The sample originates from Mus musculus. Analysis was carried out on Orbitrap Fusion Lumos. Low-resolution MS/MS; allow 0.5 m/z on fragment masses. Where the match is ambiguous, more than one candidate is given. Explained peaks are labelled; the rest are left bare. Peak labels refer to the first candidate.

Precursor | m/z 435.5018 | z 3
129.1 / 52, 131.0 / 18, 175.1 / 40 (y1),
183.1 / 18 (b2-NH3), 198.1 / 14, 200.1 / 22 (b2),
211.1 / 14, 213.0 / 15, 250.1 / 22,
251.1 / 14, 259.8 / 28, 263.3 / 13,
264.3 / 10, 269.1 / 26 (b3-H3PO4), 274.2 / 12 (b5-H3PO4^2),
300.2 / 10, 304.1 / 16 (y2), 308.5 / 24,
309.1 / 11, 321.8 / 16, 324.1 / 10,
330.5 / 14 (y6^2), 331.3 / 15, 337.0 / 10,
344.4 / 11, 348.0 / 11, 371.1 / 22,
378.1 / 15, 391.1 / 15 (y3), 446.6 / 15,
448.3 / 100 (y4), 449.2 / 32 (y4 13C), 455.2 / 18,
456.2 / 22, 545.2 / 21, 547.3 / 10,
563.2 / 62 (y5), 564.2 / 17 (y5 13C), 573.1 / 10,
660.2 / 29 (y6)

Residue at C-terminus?
Arginine, i.e. R.

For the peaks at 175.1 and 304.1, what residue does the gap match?
A residue mass of 129.0, that of glutamate (E), matches the observed gap of 129.0.

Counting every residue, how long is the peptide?
Peptide length = 11 residues.

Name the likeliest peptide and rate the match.
#1 AKS[Phospho]PT[Phospho]PDGSER, 0.99

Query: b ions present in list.
b2.